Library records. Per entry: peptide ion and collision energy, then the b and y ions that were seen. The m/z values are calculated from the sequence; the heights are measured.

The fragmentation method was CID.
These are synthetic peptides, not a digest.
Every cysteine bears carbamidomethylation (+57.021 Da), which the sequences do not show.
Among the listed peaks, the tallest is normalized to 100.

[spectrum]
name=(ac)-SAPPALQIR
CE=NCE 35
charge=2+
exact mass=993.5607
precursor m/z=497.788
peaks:
1. {175.12, 2} (y1)
2. {288.20, 2} (y2)
3. {298.14, 2} (b3)
4. {349.22, 2} (y6^2)
5. {395.19, 1} (b4)
6. {397.75, 100} (y7^2)
7. {416.26, 3} (y3)
8. {433.27, 11} (y8^2)
9. {466.23, 4} (b5)
10. {529.35, 2} (y4)
11. {579.31, 4} (b6)
12. {600.38, 1} (y5)
13. {697.44, 8} (y6)
14. {794.49, 6} (y7)
15. {820.46, 3} (b8)

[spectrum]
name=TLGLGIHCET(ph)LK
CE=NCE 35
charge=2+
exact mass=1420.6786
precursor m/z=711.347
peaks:
1. {215.14, 5} (b2)
2. {260.20, 10} (y2)
3. {272.16, 16} (b3)
4. {385.24, 8} (b4)
5. {434.18, 1} (y6^2)
6. {441.21, 12} (y3)
7. {442.27, 5} (b5)
8. {519.23, 10} (y8^2)
9. {555.35, 97} (b6)
10. {570.25, 3} (y4)
11. {575.77, 16} (y9^2)
12. {581.75, 2} (b10^2)
13. {604.28, 100} (y10^2)
14. {638.29, 3} (b11^2)
15. {660.82, 6} (y11^2)
16. {692.41, 23} (b7)
17. {730.28, 8} (y5)
18. {852.44, 8} (b8)
19. {867.34, 47} (y6)
20. {980.43, 7} (y7)
21. {981.48, 16} (b9)
22. {1037.45, 38} (y8)
23. {1150.53, 3} (y9)
24. {1162.50, 2} (b10)
25. {1207.55, 14} (y10)
26. {1275.58, 12} (b11)

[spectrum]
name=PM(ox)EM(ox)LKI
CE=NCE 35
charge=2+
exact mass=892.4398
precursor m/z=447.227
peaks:
1. {132.10, 3} (y1)
2. {245.10, 15} (b2)
3. {260.20, 12} (y2)
4. {325.18, 2} (y5^2)
5. {373.28, 5} (y3)
6. {374.14, 17} (b3)
7. {381.68, 33} (b6^2)
8. {398.70, 2} (y6^2)
9. {520.32, 5} (y4)
10. {521.17, 15} (b4)
11. {634.26, 100} (b5)
12. {649.36, 20} (y5)
13. {762.35, 22} (b6)
14. {796.39, 11} (y6)

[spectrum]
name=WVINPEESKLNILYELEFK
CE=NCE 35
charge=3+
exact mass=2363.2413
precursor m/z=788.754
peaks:
1. {286.15, 5} (b2)
2. {294.18, 1} (y2)
3. {399.24, 2} (b3)
4. {513.28, 3} (b4)
5. {536.31, 1} (y4)
6. {655.84, 3} (b11^2)
7. {665.35, 2} (y5)
8. {712.38, 3} (b12^2)
9. {748.92, 4} (y12^2)
10. {768.92, 4} (b13^2)
11. {813.44, 1} (y13^2)
12. {828.41, 10} (y6)
13. {868.42, 2} (b7)
14. {877.96, 1} (y14^2)
15. {926.49, 48} (y15^2)
16. {941.50, 10} (y7)
17. {971.52, 2} (b16^2)
18. {983.51, 39} (y16^2)
19. {1036.04, 3} (b17^2)
20. {1040.05, 100} (y17^2)
21. {1054.58, 2} (y8)
22. {1089.59, 8} (y18^2)
23. {1109.58, 1} (b18^2)
24. {1168.62, 2} (y9)
25. {1281.71, 1} (y10)